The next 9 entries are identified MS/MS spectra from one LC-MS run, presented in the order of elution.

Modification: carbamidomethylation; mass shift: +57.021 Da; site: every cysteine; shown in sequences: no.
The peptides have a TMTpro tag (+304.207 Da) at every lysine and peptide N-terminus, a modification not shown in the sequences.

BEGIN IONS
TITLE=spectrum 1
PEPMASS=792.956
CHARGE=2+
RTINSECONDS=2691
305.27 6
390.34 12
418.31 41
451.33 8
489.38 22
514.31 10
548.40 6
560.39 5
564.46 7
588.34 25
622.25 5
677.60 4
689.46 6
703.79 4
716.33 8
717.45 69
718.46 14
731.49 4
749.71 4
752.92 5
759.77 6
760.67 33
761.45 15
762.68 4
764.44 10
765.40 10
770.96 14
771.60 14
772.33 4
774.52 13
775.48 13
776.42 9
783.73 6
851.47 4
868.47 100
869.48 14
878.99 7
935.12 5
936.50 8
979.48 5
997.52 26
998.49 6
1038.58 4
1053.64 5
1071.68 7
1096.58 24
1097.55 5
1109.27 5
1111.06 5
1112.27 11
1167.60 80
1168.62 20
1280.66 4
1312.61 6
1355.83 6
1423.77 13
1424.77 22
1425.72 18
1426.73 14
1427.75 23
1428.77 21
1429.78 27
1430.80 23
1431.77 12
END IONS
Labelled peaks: 390.34 -> a1+, 418.31 -> b1+, 489.38 -> b2+, 514.31 -> y5+, 560.39 -> a3+, 588.34 -> b3+, 689.46 -> a4+, 717.45 -> b4+, 718.46 -> b4+ 13C, 771.60 -> y8+, 851.47 -> y9-NH3+, 868.47 -> y9+, 869.48 -> y9+ 13C, 979.48 -> y10-H2O+, 997.52 -> y10+, 998.49 -> y10+ 13C, 1053.64 -> b8-H2O+, 1071.68 -> b8+, 1096.58 -> y11+, 1097.55 -> y11+ 13C, 1167.60 -> y12+, 1168.62 -> y12+ 13C
First choice: IAVQ[+0.9840]PGTVGPQGR
Certainty: secure, 99%
Chemical formula: C63[13C]7H118N18[15N]2O21; Calculated monoisotopic mass: 1583.8956 Da

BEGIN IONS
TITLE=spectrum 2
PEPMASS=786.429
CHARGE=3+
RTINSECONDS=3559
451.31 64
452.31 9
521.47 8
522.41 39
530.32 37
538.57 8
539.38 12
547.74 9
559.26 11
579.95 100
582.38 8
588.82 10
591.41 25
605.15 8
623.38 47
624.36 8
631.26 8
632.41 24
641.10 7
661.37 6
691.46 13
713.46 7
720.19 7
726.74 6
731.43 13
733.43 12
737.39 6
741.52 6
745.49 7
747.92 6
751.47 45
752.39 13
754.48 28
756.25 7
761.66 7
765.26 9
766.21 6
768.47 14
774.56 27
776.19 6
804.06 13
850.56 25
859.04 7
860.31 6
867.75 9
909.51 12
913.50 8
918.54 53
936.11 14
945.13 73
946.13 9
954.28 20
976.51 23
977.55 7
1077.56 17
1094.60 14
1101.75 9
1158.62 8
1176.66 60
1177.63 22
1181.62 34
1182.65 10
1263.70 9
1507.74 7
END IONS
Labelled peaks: 451.31 -> y1+, 452.31 -> y1+ 13C, 522.41 -> y2+, 547.74 -> y7++, 579.95 -> b8-H2O++, 582.38 -> y8-H2O++, 588.82 -> b8++, 591.41 -> y8++, 623.38 -> y3+, 624.36 -> y3+ 13C, 641.10 -> y9++, 661.37 -> b3+, 691.46 -> y10++, 733.43 -> y4-H2O+, 745.49 -> b11-H2O++, 747.92 -> y11++, 751.47 -> y4+, 752.39 -> y4+ 13C, 754.48 -> b11++, 804.06 -> b12++, 850.56 -> y5+, 859.04 -> b13-H2O++, 867.75 -> b13++, 909.51 -> b14-H2O++, 918.54 -> b14++, 945.13 -> b15-H2O++, 954.28 -> b15++, 976.51 -> b6+, 977.55 -> b6+ 13C, 1077.56 -> b7+, 1094.60 -> y7+, 1158.62 -> b8-H2O+, 1176.66 -> b8+, 1177.63 -> b8+ 13C, 1181.62 -> y8+, 1182.65 -> y8+ 13C, 1263.70 -> b9+, 1507.74 -> b11+
First choice: DIQDSLTVSN[+0.9840]EVQTAK
Certainty: probable, 95%
Chemical formula: C88[13C]14H171N21[15N]4O37; Calculated monoisotopic mass: 2356.2619 Da

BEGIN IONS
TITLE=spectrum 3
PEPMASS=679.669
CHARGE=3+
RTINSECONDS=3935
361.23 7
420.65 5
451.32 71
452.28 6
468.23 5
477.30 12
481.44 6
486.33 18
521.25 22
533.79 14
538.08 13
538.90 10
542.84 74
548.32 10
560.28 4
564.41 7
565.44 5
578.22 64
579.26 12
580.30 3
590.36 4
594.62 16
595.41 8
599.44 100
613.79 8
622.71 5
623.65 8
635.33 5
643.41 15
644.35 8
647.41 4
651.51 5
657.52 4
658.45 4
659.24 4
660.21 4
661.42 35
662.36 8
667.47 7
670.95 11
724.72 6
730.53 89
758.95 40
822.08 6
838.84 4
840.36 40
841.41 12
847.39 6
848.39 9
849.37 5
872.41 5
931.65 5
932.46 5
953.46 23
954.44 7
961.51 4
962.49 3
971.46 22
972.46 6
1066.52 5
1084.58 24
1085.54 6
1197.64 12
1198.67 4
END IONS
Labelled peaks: 361.23 -> y3+, 420.65 -> y7++, 477.30 -> y8++, 486.33 -> b6++, 521.25 -> y4+, 533.79 -> y9++ or b7-H2O++, 542.84 -> b7++, 560.28 -> y5-H2O+, 578.22 -> y5+, 579.26 -> y5+ 13C, 590.36 -> b8-H2O++, 599.44 -> b8++, 730.53 -> b10++, 758.95 -> b11++, 840.36 -> y7+, 841.41 -> y7+ 13C, 872.41 -> b5+, 953.46 -> y8+, 971.46 -> b6+, 972.46 -> b6+ 13C, 1084.58 -> b7+, 1085.54 -> b7+ 13C, 1197.64 -> b8+, 1198.67 -> b8+ 13C
First choice: YSN[+0.9840]SDVIIYVGCGER
Certainty: probable, 90%
Chemical formula: C82[13C]7H138N20[15N]2O30S; Calculated monoisotopic mass: 2035.9845 Da

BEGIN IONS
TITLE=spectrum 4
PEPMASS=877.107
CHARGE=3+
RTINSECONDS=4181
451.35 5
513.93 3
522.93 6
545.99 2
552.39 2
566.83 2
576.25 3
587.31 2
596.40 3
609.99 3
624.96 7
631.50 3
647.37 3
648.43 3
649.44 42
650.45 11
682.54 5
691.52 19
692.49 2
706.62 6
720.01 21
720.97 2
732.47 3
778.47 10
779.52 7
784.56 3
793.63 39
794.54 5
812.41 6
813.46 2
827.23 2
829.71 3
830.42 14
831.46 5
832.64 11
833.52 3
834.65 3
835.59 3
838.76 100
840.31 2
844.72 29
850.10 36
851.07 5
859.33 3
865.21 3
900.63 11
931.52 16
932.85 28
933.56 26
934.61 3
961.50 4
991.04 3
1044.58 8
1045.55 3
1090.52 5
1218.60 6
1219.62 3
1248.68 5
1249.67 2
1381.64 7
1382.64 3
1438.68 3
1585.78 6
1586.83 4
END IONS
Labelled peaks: 451.35 -> y1+, 522.93 -> y6++, 552.39 -> y2+, 596.40 -> y7++, 609.99 -> b10++, 624.96 -> y8++, 631.50 -> y3-H2O+, 647.37 -> b4+, 649.44 -> y3+, 650.45 -> y3+ 13C, 691.52 -> b11++, 706.62 -> y9++, 720.01 -> b12++, 732.47 -> y4-H3PO4+, 793.63 -> b13++, 812.41 -> y4-H2O+, 830.42 -> y4+, 831.46 -> y4+ 13C, 832.64 -> b7+, 844.72 -> p-H3PO4+++, 850.10 -> b14++, 900.63 -> b15++, 931.52 -> y5+, 933.56 -> a8+, 961.50 -> b8+, 1044.58 -> y6+, 1045.55 -> y6+ 13C, 1090.52 -> b9+, 1218.60 -> b10+, 1219.62 -> b10+ 13C, 1248.68 -> y8+, 1249.67 -> y8+ 13C, 1381.64 -> b11+, 1382.64 -> b11+ 13C, 1438.68 -> b12+, 1585.78 -> b13+, 1586.83 -> b13+ 13C
First choice: AAEAGGAEEQYGFLTT[+79.9663]PTK
Certainty: secure, 99%
Chemical formula: C101[13C]14H180N23[15N]4O40P; Calculated monoisotopic mass: 2628.2970 Da

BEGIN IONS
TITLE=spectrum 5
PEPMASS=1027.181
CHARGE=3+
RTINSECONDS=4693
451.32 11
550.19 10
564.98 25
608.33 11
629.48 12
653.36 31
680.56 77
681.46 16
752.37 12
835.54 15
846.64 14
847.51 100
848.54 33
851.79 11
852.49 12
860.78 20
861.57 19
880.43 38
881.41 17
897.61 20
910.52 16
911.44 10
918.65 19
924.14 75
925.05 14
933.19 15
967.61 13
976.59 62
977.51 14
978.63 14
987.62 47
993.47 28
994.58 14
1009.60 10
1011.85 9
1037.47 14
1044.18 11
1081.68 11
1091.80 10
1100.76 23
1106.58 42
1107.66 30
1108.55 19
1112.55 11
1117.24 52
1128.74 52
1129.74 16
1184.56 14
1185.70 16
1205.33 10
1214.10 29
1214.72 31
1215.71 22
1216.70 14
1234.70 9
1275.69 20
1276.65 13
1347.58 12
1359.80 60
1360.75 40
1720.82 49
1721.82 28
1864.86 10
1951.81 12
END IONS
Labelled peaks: 451.32 -> y1+, 564.98 -> y8++, 608.33 -> y9++, 847.51 -> y5+, 848.54 -> y5+ 13C, 897.61 -> b13++, 918.65 -> y6+, 924.14 -> b14-H2O++, 933.19 -> b14++, 967.61 -> b15-H2O++, 976.59 -> b15++, 1037.47 -> b7+, 1081.68 -> b17++, 1117.24 -> b18++, 1128.74 -> y8+, 1129.74 -> y8+ 13C, 1184.56 -> b8+, 1214.10 -> b20-H2O++, 1347.58 -> b9+, 1864.86 -> b14+, 1951.81 -> b15+
First choice: AGSEECVFYTDETASPLAPDLAK
Certainty: probable, 90%
Chemical formula: C123[13C]14H213N27[15N]4O46S; Calculated monoisotopic mass: 3078.5353 Da

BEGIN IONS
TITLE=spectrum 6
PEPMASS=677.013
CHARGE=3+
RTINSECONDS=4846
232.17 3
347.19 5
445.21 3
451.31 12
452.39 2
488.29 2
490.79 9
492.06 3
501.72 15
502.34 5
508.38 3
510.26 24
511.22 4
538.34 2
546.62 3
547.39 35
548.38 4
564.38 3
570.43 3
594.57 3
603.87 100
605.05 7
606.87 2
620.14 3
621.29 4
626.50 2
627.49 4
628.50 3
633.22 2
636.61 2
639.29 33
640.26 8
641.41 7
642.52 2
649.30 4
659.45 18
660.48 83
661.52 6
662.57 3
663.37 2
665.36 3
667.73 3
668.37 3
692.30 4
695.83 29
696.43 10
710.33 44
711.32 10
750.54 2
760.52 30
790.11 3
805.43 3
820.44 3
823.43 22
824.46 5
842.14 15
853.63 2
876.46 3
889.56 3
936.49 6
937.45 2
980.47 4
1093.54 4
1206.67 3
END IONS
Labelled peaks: 232.17 -> y2+, 347.19 -> y3+, 490.79 -> b6++, 510.26 -> y4+, 511.22 -> y4+ 13C, 538.34 -> b7-H2O++, 547.39 -> b7++, 603.87 -> b8++, 621.29 -> y5-H2O+, 639.29 -> y5+, 640.26 -> y5+ 13C, 660.48 -> b9++, 692.30 -> y6-H2O+, 695.83 -> b10++, 710.33 -> y6+, 711.32 -> y6+ 13C, 760.52 -> b11++, 805.43 -> y7-H2O+, 820.44 -> b5+, 823.43 -> y7+, 824.46 -> y7+ 13C, 842.14 -> b12++, 936.49 -> y8+, 937.45 -> y8+ 13C, 980.47 -> b6+, 1093.54 -> b7+, 1206.67 -> b8+
First choice: TVDEACLLLAEYN[+0.9840]GR
Certainty: secure, 98%
Chemical formula: C81[13C]7H142N20[15N]2O30S; Calculated monoisotopic mass: 2028.0158 Da

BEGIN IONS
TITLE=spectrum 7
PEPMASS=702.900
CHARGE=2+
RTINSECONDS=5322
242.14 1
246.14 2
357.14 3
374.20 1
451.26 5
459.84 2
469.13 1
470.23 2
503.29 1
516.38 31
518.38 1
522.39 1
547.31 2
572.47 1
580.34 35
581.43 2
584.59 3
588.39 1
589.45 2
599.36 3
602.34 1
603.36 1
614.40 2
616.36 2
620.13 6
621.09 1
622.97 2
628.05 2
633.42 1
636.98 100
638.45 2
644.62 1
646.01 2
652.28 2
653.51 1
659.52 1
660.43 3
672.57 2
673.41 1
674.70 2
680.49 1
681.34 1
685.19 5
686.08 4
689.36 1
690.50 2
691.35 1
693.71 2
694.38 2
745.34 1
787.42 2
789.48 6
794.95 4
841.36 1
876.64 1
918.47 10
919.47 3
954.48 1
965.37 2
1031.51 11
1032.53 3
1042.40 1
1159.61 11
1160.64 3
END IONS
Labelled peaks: 357.14 -> y3-NH3+, 470.23 -> y4-NH3+, 599.36 -> y5-NH3+, 616.36 -> y5+, 660.43 -> b3+, 789.48 -> b4+, 918.47 -> b5+, 919.47 -> b5+ 13C, 1031.51 -> b6+, 1032.53 -> b6+ 13C, 1159.61 -> b7+, 1160.64 -> b7+ 13C
First choice: EILEELQLN
Certainty: probable, 90%
Chemical formula: C56[13C]7H106N12[15N]2O21; Calculated monoisotopic mass: 1403.7833 Da

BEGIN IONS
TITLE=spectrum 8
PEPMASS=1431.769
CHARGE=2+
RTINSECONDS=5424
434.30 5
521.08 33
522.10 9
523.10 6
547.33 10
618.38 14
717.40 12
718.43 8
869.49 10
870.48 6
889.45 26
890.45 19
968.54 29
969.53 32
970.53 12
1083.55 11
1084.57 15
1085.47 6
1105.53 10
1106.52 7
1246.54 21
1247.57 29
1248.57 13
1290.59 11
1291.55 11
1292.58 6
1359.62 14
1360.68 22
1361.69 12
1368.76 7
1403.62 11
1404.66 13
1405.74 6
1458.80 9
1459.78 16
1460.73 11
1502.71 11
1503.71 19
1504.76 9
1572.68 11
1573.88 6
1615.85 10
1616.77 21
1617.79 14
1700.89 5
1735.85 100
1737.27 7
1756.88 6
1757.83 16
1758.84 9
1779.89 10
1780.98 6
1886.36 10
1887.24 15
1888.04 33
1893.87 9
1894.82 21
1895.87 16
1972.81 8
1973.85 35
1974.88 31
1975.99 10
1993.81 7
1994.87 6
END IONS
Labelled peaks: 434.30 -> b1+, 547.33 -> b2+, 618.38 -> b3+, 717.40 -> b4+, 869.49 -> y8+, 870.48 -> y8+ 13C, 889.45 -> b6+, 968.54 -> y9+, 1083.55 -> y10+, 1105.53 -> b8+, 1106.52 -> b8+ 13C, 1246.54 -> y11+, 1290.59 -> b10+, 1359.62 -> y12+, 1403.62 -> b11+, 1458.80 -> y13+, 1502.71 -> b12+, 1615.85 -> b13+, 1756.88 -> y16+, 1893.87 -> b15+
First choice: EIAVGDSEGQIVIYDVGEQIAVPR with an M+1 precursor
Certainty: probable, 90%
Chemical formula: C120[13C]7H206N30[15N]2O42; Calculated monoisotopic mass: 2860.5143 Da

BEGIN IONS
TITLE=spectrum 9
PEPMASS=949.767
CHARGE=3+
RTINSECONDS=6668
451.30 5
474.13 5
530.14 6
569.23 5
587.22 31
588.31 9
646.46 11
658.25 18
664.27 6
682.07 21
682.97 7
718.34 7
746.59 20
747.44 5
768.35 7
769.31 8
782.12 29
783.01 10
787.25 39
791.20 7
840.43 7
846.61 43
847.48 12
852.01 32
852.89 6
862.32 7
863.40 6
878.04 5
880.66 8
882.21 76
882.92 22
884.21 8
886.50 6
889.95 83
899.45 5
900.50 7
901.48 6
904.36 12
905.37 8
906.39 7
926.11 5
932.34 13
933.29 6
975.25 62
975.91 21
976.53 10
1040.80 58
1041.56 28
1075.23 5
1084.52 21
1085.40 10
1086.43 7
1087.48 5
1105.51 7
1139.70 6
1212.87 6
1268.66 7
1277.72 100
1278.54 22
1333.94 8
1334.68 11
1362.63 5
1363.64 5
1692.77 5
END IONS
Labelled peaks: 646.46 -> b8++, 664.27 -> y5-NH3+, 682.07 -> b9++, 746.59 -> b10++, 768.35 -> y6+, 782.12 -> b11++, 846.61 -> b12++, 882.21 -> b13++, 899.45 -> y7+, 975.25 -> b14++, 1040.80 -> b15++, 1075.23 -> b16-H2O++, 1105.51 -> b6+, 1334.68 -> a9+, 1362.63 -> b9+
First choice: AQQYYFDAAEAEAWMSEQELY
Certainty: probable, 90%
Chemical formula: C123[13C]7H180N26[15N]2O42S; Calculated monoisotopic mass: 2846.2706 Da

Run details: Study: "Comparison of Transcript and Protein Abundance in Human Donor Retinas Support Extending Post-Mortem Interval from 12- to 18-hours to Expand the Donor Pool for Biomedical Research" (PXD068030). Sample origin: Homo sapiens. The study tested whether extending the post-mortem interval from 12 to 18 hours changes transcript and protein abundance in human donor retinas. Paired eyes from 7 donors were used: the right eye retina was preserved at 12 hours and the left eye at 18 hours. Proteins were measured by TMTpro 16-plex quantitative proteomics, with all samples in one multiplex split into high-pH fractions. The sample: material: retina (macular punch inferior to fovea); mixed in multiplex: post-mortem interval 12 h and 18 h, 7 donors; fraction: high pH fraction 21% acetonitrile. Digest: trypsin. The mass spectrometer used was Orbitrap Eclipse, with CID as the fragmentation method. Fragment tolerance: 0.5 m/z.